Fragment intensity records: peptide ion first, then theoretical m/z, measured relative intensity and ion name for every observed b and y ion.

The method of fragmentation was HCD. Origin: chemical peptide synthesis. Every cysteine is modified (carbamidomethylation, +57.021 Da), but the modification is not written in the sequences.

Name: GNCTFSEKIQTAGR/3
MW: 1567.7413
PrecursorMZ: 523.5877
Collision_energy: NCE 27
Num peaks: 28
172.072 18 b2
175.119 2 y1
202.616 1 y4^2
232.140 3 y2
266.646 1 y5^2
303.178 5 y3
323.188 1 y6^2
332.102 15 b3
387.235 8 y7^2
404.225 20 y4
433.150 2 b4
451.756 10 y8^2
462.698 1 b8^2
495.272 56 y9^2
519.240 1 b9^2
532.284 21 y5
568.807 100 y10^2
580.218 1 b5
619.330 85 y11^2
645.368 14 y6
669.311 1 b12^2
699.346 67 y12^2
773.463 4 y7
796.293 1 b7
902.505 2 y8
989.537 4 y9
1037.472 1 b9
1136.606 1 y10

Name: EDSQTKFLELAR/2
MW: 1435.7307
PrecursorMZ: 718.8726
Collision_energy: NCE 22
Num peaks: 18
175.119 7 y1
359.240 11 y3
460.167 3 b4
488.283 8 y4
489.293 3 y8^2
553.322 4 y9^2
561.215 6 b5
596.838 100 y10^2
601.367 8 y5
654.351 18 y11^2
689.310 3 b6
748.435 26 y6
836.378 5 b7
876.530 11 y7
949.463 5 b8
977.578 10 y8
1078.505 7 b9
1262.626 3 b11

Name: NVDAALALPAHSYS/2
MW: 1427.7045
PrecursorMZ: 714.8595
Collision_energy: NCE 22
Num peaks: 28
106.050 1 y1
214.119 34 b2
269.113 2 y2
329.146 18 b3
356.145 1 y3
400.183 21 b4
471.220 37 b5
479.753 1 y9^2
493.204 6 y4
515.272 1 y10^2
564.241 2 y5
580.807 1 b12^2
584.304 27 b6
608.304 1 y12^2
655.341 34 b7
657.838 1 y13^2
661.294 100 y6
768.425 26 b8
774.378 40 y7
845.415 44 y8
936.515 1 b10
958.499 27 y9
1029.536 15 y10
1073.574 1 b11
1100.573 6 y11
1160.606 1 b12
1215.600 22 y12
1323.669 1 b13